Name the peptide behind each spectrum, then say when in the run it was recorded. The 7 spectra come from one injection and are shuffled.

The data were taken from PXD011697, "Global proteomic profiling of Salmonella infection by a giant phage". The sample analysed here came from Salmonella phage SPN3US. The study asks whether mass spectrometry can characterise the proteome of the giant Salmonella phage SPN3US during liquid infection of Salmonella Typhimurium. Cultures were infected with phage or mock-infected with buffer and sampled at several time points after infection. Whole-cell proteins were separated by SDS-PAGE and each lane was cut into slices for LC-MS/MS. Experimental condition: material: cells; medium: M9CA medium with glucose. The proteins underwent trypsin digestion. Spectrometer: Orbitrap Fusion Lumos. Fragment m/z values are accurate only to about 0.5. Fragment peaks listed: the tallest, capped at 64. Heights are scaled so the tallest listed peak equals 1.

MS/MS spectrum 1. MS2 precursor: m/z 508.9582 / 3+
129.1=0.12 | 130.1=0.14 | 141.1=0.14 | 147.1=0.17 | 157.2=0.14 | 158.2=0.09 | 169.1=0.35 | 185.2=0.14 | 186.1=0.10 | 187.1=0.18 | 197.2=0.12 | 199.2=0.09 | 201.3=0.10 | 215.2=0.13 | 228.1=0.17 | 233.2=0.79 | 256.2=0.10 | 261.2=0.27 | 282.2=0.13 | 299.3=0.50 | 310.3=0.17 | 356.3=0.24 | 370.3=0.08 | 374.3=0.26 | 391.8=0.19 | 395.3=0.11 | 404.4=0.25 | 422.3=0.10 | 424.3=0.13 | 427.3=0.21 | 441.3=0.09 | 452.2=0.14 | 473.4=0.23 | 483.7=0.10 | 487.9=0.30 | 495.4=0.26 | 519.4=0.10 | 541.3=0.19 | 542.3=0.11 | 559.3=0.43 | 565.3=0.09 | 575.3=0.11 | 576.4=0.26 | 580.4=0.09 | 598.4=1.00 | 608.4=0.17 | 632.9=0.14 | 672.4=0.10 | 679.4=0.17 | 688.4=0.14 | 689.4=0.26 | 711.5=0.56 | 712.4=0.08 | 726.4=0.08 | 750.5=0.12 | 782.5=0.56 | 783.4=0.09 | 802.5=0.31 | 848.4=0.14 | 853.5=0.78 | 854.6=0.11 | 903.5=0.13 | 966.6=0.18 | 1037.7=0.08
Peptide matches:
1) M[Oxidation]LLNALAALGHSGIK 99%
Annotation:
147.1: y1
404.4: y4
541.3: y5
598.4: y6
711.5: y7
782.5: y8
391.8: y8++
853.5: y9
427.3: y9++
966.6: y10
1037.7: y11
519.4: y11++
576.4: y12++
632.9: y13++
689.4: y14++
261.2: b2
374.3: b3
559.3: b5
672.4: b6
129.1: y1-H2O
130.1: y1-NH3
299.3: y3-H2O
233.2: a2
356.3: y7++ or b3-H2O
712.4: y7 iso1
783.4: y8 iso1
854.6: y9 iso1
RT: 83.1 min

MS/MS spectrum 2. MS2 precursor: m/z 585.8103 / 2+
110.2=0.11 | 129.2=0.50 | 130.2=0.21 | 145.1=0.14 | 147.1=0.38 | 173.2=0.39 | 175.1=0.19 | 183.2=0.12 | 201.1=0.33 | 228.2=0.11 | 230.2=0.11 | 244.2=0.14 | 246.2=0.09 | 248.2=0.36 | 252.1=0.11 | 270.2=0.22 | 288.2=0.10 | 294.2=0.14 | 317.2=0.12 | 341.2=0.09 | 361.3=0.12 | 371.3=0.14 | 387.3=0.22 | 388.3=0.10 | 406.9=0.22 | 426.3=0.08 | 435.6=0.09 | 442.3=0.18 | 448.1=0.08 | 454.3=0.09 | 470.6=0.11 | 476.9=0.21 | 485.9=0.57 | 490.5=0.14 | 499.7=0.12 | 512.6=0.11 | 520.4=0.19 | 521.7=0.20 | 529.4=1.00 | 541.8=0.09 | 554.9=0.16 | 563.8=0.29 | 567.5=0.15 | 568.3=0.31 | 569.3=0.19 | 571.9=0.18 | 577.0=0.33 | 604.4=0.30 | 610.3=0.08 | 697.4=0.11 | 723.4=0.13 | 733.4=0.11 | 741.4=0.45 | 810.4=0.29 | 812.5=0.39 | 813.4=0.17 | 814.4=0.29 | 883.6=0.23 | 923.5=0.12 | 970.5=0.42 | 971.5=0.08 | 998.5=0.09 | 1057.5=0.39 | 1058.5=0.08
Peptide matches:
1) ISSAAHNELTK 99%
Annotation:
147.1: y1
248.2: y2
361.3: y3
604.4: y5
741.4: y6
371.3: y6++
812.5: y7
406.9: y7++
883.6: y8
442.3: y8++
970.5: y9
485.9: y9++
1057.5: y10
529.4: y10++
201.1: b2
288.2: b3
567.5: b6
810.4: b8
923.5: b9
129.2: y1-H2O
230.2: y2-H2O
723.4: y6-H2O
183.2: b2-H2O
270.2: b3-H2O
341.2: b4-H2O
173.2: a2
577.0: prec-H2O++
110.2: imm(H)
813.4: y7 iso1
971.5: y9 iso1
1058.5: y10 iso1
RT: 34.8 min

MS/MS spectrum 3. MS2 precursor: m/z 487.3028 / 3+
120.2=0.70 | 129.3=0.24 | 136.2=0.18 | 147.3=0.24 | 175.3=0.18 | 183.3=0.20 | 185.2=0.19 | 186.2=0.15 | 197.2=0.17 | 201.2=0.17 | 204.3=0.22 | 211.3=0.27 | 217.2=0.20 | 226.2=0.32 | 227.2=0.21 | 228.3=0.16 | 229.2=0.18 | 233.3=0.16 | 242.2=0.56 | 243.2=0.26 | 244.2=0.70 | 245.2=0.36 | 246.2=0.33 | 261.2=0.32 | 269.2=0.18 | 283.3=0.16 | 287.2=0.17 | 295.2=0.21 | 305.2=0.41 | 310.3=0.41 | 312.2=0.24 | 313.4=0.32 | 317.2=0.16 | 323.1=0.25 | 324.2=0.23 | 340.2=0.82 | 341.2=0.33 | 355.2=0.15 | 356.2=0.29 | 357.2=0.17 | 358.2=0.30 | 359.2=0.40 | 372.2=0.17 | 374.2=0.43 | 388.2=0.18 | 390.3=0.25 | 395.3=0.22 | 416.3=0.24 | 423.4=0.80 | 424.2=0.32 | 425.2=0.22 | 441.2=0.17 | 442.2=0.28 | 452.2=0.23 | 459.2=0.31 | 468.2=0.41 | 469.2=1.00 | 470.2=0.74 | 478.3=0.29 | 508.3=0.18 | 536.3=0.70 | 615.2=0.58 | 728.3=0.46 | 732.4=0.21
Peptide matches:
1) LPLVIPVLFYTGK 99%
Annotation:
147.3: y1
305.2: y3
468.2: y4
615.2: y5
728.3: y6
211.3: b2
536.3: b5
317.2: b6++
732.4: b7
423.4: b4 or b8++
120.2: imm(F)
136.2: imm(Y)
RT: 96.5 min

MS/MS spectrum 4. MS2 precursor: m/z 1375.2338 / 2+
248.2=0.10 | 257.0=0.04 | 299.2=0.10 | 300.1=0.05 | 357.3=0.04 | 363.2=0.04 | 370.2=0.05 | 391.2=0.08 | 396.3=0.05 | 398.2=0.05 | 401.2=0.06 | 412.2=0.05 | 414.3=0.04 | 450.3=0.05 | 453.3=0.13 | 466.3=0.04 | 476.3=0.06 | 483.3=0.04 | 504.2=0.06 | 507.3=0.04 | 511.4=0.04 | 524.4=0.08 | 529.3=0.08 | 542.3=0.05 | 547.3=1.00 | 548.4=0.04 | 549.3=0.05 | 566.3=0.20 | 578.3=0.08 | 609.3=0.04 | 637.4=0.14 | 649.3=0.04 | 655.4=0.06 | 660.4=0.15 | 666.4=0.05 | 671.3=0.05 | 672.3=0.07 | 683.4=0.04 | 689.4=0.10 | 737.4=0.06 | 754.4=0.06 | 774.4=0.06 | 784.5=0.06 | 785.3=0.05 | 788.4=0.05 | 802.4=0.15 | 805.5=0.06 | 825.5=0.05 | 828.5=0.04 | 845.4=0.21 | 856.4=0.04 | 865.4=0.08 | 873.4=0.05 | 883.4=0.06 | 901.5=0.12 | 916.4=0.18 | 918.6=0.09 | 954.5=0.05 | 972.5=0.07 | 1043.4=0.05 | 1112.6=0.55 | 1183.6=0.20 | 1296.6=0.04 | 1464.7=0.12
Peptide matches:
1) FAGDLGQLVAAQNPALAPVAGQIPSDTK 99%
Annotation:
450.3: y4
547.3: y5
660.4: y6
788.4: y7
845.4: y8
916.4: y9
1112.6: y11
1183.6: y12
1296.6: y13
1464.7: y15
391.2: b4
504.2: b5
689.4: b7
802.4: b8
901.5: b9
972.5: b10
1043.4: b11
529.3: y5-H2O
828.5: y8-NH3
671.3: b7-H2O
672.3: b7-NH3
784.5: b8-H2O
883.4: b9-H2O
954.5: b10-H2O
476.3: a5
774.4: a8
873.4: a9
248.2: y2 or a3
548.4: y5 iso1
RT: 91.3 min

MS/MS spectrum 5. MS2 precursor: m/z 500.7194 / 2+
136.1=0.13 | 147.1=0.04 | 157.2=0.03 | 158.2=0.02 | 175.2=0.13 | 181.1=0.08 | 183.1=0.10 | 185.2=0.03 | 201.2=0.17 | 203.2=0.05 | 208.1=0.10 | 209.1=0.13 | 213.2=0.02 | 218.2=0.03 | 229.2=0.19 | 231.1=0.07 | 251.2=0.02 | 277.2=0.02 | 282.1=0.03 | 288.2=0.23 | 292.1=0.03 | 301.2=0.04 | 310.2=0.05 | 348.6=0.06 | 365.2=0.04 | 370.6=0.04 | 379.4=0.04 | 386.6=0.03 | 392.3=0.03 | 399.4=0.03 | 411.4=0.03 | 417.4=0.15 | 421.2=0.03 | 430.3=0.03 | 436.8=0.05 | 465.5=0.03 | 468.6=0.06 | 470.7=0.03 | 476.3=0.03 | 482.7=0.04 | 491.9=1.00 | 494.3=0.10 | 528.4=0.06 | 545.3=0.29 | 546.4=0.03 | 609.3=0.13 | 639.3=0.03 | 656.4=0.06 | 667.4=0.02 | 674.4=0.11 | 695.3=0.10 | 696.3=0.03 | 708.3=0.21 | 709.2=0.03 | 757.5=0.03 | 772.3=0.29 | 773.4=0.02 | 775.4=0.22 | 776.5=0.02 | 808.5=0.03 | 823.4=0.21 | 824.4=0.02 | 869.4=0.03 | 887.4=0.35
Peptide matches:
1) IDYDEM[Oxidation]AK 99%
Annotation:
147.1: y1
218.2: y2
365.2: y3
494.3: y4
609.3: y5
772.3: y6
887.4: y7
229.2: b2
392.3: b3
476.3: y4-H2O
869.4: y7-H2O
201.2: a2 or y2-NH3
491.9: prec-H2O++
136.1: imm(Y)
773.4: y6 iso1
RT: 36.4 min

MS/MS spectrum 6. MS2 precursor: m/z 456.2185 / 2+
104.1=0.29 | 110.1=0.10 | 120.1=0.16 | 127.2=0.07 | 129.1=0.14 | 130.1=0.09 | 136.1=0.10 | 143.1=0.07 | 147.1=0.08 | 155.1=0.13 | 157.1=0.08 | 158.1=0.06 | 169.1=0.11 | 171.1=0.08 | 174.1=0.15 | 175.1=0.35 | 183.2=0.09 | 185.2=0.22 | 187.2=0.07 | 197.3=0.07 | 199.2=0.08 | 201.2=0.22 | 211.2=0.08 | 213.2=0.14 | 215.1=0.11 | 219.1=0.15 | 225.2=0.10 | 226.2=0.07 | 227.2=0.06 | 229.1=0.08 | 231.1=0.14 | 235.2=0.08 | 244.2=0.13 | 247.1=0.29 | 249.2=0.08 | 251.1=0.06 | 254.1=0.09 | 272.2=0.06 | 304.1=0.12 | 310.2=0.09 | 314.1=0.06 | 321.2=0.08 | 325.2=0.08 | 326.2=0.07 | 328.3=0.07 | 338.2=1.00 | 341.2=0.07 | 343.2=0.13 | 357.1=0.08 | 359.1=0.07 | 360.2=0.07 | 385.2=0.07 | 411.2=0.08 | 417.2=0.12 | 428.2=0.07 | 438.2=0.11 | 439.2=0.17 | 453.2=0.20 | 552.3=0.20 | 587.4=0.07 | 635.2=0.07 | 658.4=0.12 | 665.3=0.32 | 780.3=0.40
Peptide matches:
1) MDLVDYR 99%
Annotation:
175.1: y1
338.2: y2
453.2: y3
552.3: y4
665.3: y5
780.3: y6
247.1: b2
360.2: b3
157.1: y1-H2O
321.2: y2-NH3
219.1: a2
136.1: imm(Y)
RT: 49.1 min

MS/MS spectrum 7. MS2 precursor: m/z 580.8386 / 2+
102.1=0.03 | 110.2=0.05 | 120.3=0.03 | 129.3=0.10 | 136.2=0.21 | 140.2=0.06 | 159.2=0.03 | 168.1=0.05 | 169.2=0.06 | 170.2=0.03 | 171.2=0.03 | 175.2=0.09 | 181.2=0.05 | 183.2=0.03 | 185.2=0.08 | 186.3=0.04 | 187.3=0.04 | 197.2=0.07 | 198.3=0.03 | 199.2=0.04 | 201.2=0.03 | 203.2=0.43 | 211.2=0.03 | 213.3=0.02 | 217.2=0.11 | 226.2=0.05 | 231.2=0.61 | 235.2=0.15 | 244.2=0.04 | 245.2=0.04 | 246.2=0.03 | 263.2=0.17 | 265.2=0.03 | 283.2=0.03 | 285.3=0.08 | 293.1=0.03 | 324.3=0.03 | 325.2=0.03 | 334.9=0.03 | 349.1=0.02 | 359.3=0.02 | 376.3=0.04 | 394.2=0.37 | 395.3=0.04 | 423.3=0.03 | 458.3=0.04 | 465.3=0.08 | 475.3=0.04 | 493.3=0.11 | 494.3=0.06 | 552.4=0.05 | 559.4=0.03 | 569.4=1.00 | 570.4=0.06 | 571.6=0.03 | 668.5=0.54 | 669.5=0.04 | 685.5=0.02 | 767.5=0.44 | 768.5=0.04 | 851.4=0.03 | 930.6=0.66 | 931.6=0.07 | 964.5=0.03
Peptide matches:
1) TEYVVPLLAR 99%
Annotation:
175.2: y1
359.3: y3
569.4: y5
285.3: y5++
668.5: y6
767.5: y7
930.6: y8
231.2: b2
394.2: b3
493.3: b4
552.4: y5-NH3
376.3: b3-H2O
475.3: b4-H2O
203.2: a2
465.3: a4
136.2: imm(Y)
395.3: b3 iso1
570.4: y5 iso1
669.5: y6 iso1
768.5: y7 iso1
931.6: y8 iso1
RT: 69.0 min